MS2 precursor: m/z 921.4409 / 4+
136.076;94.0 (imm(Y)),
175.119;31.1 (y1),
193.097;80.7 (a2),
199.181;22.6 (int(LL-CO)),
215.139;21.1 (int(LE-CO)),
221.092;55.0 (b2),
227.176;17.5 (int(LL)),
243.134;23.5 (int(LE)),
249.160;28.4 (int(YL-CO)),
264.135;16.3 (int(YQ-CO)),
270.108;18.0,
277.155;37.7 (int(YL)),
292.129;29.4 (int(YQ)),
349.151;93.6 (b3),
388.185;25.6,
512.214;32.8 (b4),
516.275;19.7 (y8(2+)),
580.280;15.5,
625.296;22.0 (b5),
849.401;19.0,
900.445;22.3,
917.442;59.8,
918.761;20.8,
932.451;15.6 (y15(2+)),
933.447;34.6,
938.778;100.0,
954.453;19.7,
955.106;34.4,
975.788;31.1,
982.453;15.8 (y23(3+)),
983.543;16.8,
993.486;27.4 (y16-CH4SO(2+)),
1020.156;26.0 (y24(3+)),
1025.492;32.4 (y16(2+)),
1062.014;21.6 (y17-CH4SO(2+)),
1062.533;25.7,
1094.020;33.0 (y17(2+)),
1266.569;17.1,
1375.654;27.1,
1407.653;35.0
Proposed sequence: GYQYLLEPGD[Carbamidomethyl]FRHWNEWGAFQPQM[Oxidation]QSLRR, 20% / GYQYLLEPGDFRH[Carbamidomethyl]WNEWGAFQPQM[Oxidation]QSLRR, 10% / GYQYLLE[Carbamidomethyl]PGDFRHWNEWGAFQPQM[Oxidation]QSLRR, 5% / anything else, 65%
Same sequence; the site is what is uncertain.

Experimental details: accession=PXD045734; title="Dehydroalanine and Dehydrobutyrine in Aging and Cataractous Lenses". The origin of the sample is Homo sapiens. The protease used was trypsin. The fragmentation method was HCD, and the measurements were made on Q Exactive.